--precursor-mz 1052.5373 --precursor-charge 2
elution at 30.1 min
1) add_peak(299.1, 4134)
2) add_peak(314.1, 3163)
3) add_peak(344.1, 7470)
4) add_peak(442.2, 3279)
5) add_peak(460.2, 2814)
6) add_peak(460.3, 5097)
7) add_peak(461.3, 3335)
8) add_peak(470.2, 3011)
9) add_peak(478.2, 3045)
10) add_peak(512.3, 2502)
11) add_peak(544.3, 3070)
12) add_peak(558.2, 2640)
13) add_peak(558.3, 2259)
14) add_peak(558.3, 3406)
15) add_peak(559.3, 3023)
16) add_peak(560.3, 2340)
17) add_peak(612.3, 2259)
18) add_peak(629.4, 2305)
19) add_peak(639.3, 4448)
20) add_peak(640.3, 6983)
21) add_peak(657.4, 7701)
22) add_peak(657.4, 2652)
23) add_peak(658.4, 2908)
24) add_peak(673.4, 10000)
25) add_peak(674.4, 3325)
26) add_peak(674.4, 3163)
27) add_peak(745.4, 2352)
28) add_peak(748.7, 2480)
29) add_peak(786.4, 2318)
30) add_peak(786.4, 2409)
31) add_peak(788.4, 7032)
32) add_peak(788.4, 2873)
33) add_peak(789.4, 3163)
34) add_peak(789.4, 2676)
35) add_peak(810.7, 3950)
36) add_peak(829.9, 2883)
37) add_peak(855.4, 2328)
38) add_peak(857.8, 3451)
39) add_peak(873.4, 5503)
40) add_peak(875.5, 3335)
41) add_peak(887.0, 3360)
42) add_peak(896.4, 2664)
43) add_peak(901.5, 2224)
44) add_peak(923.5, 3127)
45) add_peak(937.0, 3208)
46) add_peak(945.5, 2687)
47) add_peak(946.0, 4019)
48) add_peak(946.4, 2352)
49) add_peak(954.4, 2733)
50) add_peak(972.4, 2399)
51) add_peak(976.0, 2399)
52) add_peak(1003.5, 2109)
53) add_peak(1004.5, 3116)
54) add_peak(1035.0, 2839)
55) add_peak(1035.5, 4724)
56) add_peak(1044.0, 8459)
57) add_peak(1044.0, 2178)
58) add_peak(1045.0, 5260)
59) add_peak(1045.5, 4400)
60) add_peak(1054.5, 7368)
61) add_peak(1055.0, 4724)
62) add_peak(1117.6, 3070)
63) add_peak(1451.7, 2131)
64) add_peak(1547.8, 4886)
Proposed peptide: TITLEVESNDTIDNVK[GG]AK
Conf.: 0.65
Not ruled out: TITLEVESNDTIDNVKAK[GG] (0.30)
Protein: Ubiquitin-ribosomal protein eL40 fusion protein (A0A7L5NVQ0)
Residues: 12-29
Neutral mass: 2103.060 Da
What each peak is, assuming the first: 460.3 (y3), 673.4 (y5), 788.4 (y6), 901.5 (y7), 1117.6 (y9), 946.0 (y16++), 558.3 (b5), 657.4 (b6), 786.4 (b7), 873.4 (b8), 442.2 (y3-H2O), 639.3 (b6-H2O), 855.4 (b8-H2O), 629.4 (a6), 674.4 (y5 isotope)

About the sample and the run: Sample organism: Euglena gracilis. Sample details: strain: NIES-48; material: cells; treatment: aerobic; medium: nitrogen-free modified Cramer-Myers medium pH 3.5; extract: K-epsilon-GG ubiquitin remnant peptide enrichment; method: timsTOF HT, 60 min gradient, DDA. The protein sample was treated with trypsin for digestion. Low-resolution MS/MS; allow 0.5 m/z on fragment masses.